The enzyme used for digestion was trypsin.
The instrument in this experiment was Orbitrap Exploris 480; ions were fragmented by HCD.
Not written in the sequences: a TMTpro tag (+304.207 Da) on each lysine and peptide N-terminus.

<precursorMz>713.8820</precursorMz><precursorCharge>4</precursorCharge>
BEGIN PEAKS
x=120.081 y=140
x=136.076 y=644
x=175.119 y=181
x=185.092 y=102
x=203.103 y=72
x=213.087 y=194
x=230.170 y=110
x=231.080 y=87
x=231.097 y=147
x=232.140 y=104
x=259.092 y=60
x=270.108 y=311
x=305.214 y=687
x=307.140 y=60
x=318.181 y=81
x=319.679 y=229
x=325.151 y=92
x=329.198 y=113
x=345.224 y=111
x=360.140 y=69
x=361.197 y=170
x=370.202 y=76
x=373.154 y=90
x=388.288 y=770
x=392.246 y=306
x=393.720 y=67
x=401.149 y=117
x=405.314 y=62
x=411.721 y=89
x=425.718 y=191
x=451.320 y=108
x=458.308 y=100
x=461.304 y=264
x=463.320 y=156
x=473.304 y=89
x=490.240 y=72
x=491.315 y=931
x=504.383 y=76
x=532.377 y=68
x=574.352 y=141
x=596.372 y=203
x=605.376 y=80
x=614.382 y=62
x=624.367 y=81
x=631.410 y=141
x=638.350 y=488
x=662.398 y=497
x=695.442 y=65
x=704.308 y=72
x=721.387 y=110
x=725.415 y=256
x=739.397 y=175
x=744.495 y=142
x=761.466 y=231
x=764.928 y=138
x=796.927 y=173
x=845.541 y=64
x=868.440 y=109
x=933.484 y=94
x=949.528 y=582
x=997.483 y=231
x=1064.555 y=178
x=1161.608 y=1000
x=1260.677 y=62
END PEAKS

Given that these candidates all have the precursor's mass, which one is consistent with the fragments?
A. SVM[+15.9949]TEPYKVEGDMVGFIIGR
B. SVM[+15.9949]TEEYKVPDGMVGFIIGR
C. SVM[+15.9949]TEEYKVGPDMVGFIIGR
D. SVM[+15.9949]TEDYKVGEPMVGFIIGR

SVM[+15.9949]TEEYKVPDGMVGFIIGR (B). Matched b and y fragment ions: 13 for A, 18 for B, 16 for C and 12 for D.

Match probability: 99%
Fragment assignments: {"175.119": "y1", "232.140": "y2", "345.224": "y3", "458.308": "y4", "605.376": "y5", "662.398": "y6", "761.466": "y7", "949.528": "y9", "1064.555": "y10", "1161.608": "y11", "1260.677": "y12", "392.246": "b1", "491.315": "b2", "638.350": "b3", "739.397": "b4", "868.440": "b5", "997.483": "b6", "796.927": "b8++", "473.304": "b2-H2O", "574.352": "b3-CH4SO", "721.387": "b4-H2O", "933.484": "b6-CH4SO", "463.320": "a2", "185.092": "int. PD-CO", "203.103": "int. TE-CO", "213.087": "int. PD", "231.097": "int. TE", "259.092": "int. EE", "270.108": "int. PDG", "318.181": "int. GFI", "360.140": "int. TEE", "401.149": "int. PDGM", "504.383": "int. KV-CO", "532.377": "int. KV", "596.372": "int. YK", "695.442": "int. YKV", "725.415": "int. EYK", "120.081": "immonium F", "136.076": "immonium Y", "305.214": "tag ion"}